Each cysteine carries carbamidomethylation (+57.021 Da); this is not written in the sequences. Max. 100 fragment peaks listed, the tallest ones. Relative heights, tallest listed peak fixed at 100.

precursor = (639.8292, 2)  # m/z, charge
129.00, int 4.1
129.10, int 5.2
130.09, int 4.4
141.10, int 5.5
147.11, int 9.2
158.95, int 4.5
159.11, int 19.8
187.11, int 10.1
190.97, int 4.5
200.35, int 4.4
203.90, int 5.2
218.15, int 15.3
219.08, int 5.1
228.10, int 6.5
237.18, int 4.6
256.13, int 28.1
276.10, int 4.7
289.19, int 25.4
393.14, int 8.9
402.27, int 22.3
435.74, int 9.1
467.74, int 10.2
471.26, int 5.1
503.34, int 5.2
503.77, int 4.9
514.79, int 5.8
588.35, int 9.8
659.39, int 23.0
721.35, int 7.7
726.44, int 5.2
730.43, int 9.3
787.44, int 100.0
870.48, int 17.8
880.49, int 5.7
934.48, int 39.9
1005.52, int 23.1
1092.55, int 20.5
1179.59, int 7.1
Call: VSSAM[+15.9949]GAAWLAAK
Estimated probability: 99%
Lower-ranked matches: none close
Elemental formula: C56H91N15O17S
Calculated monoisotopic mass: 1277.6438 Da
Labelled peaks: 129.10 = y1-H2O | 130.09 = y1-NH3 | 147.11 = y1 | 159.11 = a2 | 187.11 = b2 | 218.15 = y2 | 219.08 = int(AM[+15.9949]) | 256.13 = b3-H2O | 289.19 = y3 | 393.14 = int(SSAM[+15.9949]) | 402.27 = y4 | 435.74 = y9-CH4SO 2+ | 467.74 = y9 2+ | 588.35 = y5 | 659.39 = y6 | 730.43 = y7 | 787.44 = y8 | 870.48 = y9-CH4SO | 934.48 = y9 | 1005.52 = y10 | 1092.55 = y11 | 1179.59 = y12

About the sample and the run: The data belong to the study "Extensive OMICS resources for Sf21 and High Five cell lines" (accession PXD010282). Species listed for the study: Spodoptera frugiperda and Trichoplusia ni. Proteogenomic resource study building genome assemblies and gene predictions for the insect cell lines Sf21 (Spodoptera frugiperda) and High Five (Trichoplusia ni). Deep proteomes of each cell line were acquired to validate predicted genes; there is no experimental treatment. The sample: strain: High Five; material: cells; extract: tryptic peptides, high pH reversed-phase prefractionated; method: MaxQuant Andromeda peak list, HCD FTMS. The enzyme used for digestion was trypsin. Peaks come from MaxQuant's processed lists, in which most multiply charged fragments are given as 1+.